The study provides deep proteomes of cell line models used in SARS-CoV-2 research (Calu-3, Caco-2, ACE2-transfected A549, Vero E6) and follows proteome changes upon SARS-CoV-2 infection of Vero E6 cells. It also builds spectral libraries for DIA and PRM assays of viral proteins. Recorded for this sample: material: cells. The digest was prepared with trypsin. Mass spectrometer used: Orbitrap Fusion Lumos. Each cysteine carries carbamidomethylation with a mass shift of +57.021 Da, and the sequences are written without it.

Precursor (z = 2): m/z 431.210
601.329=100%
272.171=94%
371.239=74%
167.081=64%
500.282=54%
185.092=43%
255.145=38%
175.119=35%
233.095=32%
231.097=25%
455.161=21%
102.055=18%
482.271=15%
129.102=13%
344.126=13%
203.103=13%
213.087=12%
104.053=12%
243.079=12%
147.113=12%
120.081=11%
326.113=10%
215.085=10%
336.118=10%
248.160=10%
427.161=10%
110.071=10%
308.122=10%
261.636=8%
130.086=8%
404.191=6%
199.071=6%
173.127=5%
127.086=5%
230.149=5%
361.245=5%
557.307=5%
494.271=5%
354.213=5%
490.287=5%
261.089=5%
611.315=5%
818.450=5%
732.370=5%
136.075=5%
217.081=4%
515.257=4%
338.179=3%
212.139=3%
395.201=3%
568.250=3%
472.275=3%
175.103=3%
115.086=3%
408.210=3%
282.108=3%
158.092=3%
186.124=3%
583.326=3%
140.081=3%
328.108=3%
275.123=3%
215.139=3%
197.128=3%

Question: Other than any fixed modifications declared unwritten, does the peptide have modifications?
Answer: None.

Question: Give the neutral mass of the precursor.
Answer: Multiplying (m/z − 1.00728) by 2 gives a neutral mass of 860.405 Da.

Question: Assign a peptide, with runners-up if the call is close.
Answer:
- EMTEVPR	near certain

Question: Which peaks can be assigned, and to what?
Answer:
* 175.119 = y1+
* 272.171 = y2+
* 371.239 = y3+
* 500.282 = y4+
* 601.329 = y5+
* 732.370 = y6+
* 261.089 = b2+
* 158.092 = y1-NH3+
* 255.145 = y2-NH3+
* 354.213 = y3-NH3+
* 482.271 = y4-H2O+
* 243.079 = b2-H2O+
* 344.126 = b3-H2O+
* 102.055 = a1+
* 233.095 = a2+
* 197.128 = int. VP
* 203.103 = int. TE-CO
* 213.087 = int. TE-H2O
* 231.097 = int. TE
* 104.053 = Imm-M